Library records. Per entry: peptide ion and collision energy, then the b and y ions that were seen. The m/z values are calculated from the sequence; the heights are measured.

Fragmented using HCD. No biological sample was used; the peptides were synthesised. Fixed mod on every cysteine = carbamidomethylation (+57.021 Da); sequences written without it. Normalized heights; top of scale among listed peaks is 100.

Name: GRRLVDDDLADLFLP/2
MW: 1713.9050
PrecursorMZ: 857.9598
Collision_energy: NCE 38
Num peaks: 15
116.0706 8 y1
229.1547 4 y2
406.7223 14 b7^2+
464.2358 27 b8^2+
520.7778 3 b9^2+
556.2964 6 b10^2+
613.8098 100 b11^2+
670.3519 24 b12^2+
697.4104 5 b6
743.8860 21 b13^2+
800.4281 5 b14^2+
812.4373 3 b7
927.4643 1 b8
1226.6124 2 b11
1486.7649 2 b13

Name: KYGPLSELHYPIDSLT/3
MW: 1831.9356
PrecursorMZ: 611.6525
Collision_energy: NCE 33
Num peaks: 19
120.0655 100 y1
233.1496 11 y2
280.1656 3 b5^2+
292.1656 9 b2
349.1870 5 b3
513.2744 45 b9^2+
559.3239 4 b5
594.3008 3 y10^2+
594.8060 52 b10^2+
643.3324 23 b11^2+
699.8745 20 b12^2+
757.3879 52 b13^2+
775.3985 9 b7
800.9039 31 b14^2+
808.4087 3 y7
857.4460 4 b15^2+
888.4825 16 b8
1025.5415 20 b9
1188.6047 43 b10

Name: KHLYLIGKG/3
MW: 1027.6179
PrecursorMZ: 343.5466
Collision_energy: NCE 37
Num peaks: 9
187.6235 2 y4^2+
204.1343 43 y2
261.1557 100 y3
266.1612 31 b2
374.2398 33 y4
379.2452 31 b3
487.3239 4 y5
542.3085 10 b4
655.3926 4 b5

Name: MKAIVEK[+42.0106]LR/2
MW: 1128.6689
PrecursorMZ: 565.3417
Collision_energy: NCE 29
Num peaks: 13
175.1190 3 y1
260.1427 24 b2
288.2030 2 y2
331.1798 17 b3
444.2639 8 b4
458.3085 6 y3
499.8215 24 y8^2+
543.3323 3 b5
587.3511 18 y4
686.4196 44 y5
799.5036 35 y6
870.5407 100 y7
998.6357 5 y8

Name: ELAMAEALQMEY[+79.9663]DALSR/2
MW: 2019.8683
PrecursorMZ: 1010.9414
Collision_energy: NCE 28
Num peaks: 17
175.1190 7 y1
262.1510 9 y2
314.1711 45 b3
375.2350 9 y3
446.2722 14 y4
516.2487 23 b5
561.2991 10 y5
716.3284 31 b7
804.3287 13 y6
829.4124 8 b8
933.3713 37 y7
1064.4119 100 y8
1192.4705 10 y9
1305.5544 76 y10
1376.5916 66 y11
1505.6342 30 y12
1576.6713 47 y13

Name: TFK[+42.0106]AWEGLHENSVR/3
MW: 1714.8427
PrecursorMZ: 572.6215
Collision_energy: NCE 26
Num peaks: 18
175.1190 2 y1
249.1234 10 b2
371.1855 6 y6^2+
419.2289 10 b3
456.2383 9 y8^2+
475.2623 3 y4
520.7596 9 y9^2+
604.3049 6 y5
613.7993 36 y10^2+
649.3178 78 y11^2+
734.3706 100 y12^2+
741.3638 11 y6
807.9048 5 y13^2+
854.4479 2 y7
911.4694 9 y8
1040.5120 6 y9
1226.5913 3 y10
1297.6284 1 y11

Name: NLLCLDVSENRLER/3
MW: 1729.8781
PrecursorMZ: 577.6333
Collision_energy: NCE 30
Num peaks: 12
175.1190 6 y1
228.1343 15 b2
304.1616 3 y2
341.2183 8 b3
344.1985 2 y5^2+
452.2358 2 y7^2+
501.7700 19 y8^2+
559.2834 11 y9^2+
615.8255 19 y10^2+
695.8408 73 y11^2+
752.3828 100 y12^2+
808.9249 3 y13^2+

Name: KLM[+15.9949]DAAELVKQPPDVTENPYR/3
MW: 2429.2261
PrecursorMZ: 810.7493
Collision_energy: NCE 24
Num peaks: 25
175.1190 2 y1
195.1145 2 b3^2+
504.2487 2 b4
545.7618 4 y9^2+
549.2780 4 y4
594.2882 100 y10^2+
622.3394 33 b11^2+
658.3175 4 y11^2+
670.8658 12 b12^2+
722.3650 6 y12^2+
771.8992 2 y13^2+
775.3655 4 b7
776.9056 4 b14^2+
779.3682 4 y6
878.4366 6 y7
888.4495 8 b8
928.4811 2 y16^2+
963.9996 2 y17^2+
987.5179 21 b9
1090.5164 10 y9
1095.0308 2 y19^2+
1115.6129 13 b10
1187.5691 40 y10
1243.6715 10 b11
1315.6277 4 y11

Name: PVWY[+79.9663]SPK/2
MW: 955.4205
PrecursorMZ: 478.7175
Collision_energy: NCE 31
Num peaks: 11
147.1128 4 y1
197.1284 25 b2
244.1656 14 y2
331.1976 21 y3
383.2078 2 b3
430.1911 1 y6^2+
574.2272 21 y4
626.2374 2 b4
713.2695 3 b5
760.3066 100 y5
859.3750 40 y6

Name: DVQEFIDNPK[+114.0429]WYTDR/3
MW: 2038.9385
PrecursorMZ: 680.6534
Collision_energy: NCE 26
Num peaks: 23
175.1190 13 y1
215.1026 50 b2
290.1459 5 y2
343.1612 35 b3
370.6718 7 y5^2+
391.1936 23 y3
472.2038 26 b4
540.2671 95 y7^2+
554.2569 59 y4
597.2885 32 y8^2+
619.2722 18 b5
654.8020 37 y9^2+
711.3441 37 y10^2+
732.3563 8 b6
740.3362 100 y5
784.8782 68 y11^2+
849.3995 66 y12^2+
913.4288 60 y13^2+
961.4261 8 b8
982.4741 10 y6
1079.5269 36 y7
1193.5698 13 y8
1308.5967 16 y9

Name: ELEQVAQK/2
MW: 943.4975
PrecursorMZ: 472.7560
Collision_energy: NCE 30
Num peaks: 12
147.1128 46 y1
243.1339 19 b2
275.1714 31 y2
287.1714 2 y5^2+
346.2085 100 y3
351.6927 2 y6^2+
445.2769 60 y4
500.2351 1 b4
573.3355 32 y5
599.3035 1 b5
702.3781 63 y6
815.4622 4 y7

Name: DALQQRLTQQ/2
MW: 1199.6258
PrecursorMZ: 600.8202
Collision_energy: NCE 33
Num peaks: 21
147.0764 100 y1
187.0713 72 b2
275.1350 16 y2
300.1554 29 b3
356.6905 5 b6^2+
376.1827 8 y3
413.2325 3 b7^2+
428.2140 5 b4
451.2462 2 y7^2+
463.7563 2 b8^2+
489.2667 1 y4
507.7882 2 y8^2+
556.2725 1 b5
645.3679 19 y5
712.3737 17 b6
773.4265 38 y6
825.4577 9 b7
901.4850 37 y7
926.5054 14 b8
1014.5691 6 y8
1054.5640 9 b9

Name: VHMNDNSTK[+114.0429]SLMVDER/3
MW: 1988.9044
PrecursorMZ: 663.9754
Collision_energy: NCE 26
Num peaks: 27
175.1190 9 y1
237.1346 38 b2
304.1616 47 y2
368.1751 11 b3
419.1885 16 y3
518.2569 36 y4
546.2793 17 y8^2+
571.2564 12 b9^2+
596.8032 9 y9^2+
597.2449 8 b5
614.7724 12 b10^2+
640.3192 7 y10^2+
649.2974 78 y5
671.3145 15 b11^2+
711.2879 18 b6
736.8347 7 b12^2+
754.8541 7 y12^2+
762.3815 43 y6
786.3689 5 b13^2+
798.3199 12 b7
811.8755 9 y13^2+
843.8823 6 b14^2+
849.4135 100 y7
877.3958 42 y14^2+
899.3676 20 b8
945.9253 6 y15^2+
1091.5514 17 y8

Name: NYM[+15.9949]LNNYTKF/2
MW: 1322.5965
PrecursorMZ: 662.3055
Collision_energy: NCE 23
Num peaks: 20
166.0863 15 y1
278.1135 51 b2
294.1812 53 y2
395.2289 34 y3
425.1489 55 b3
523.7524 16 y8^2+
538.2330 17 b4
558.2922 17 y4
579.7661 16 b9^2+
605.2841 53 y9^2+
652.2759 13 b5
672.3351 20 y5
766.3188 10 b6
786.3781 48 y6
899.4622 72 y7
929.3822 22 b7
1030.4298 30 b8
1046.4976 100 y8
1158.5248 3 b9
1209.5609 2 y9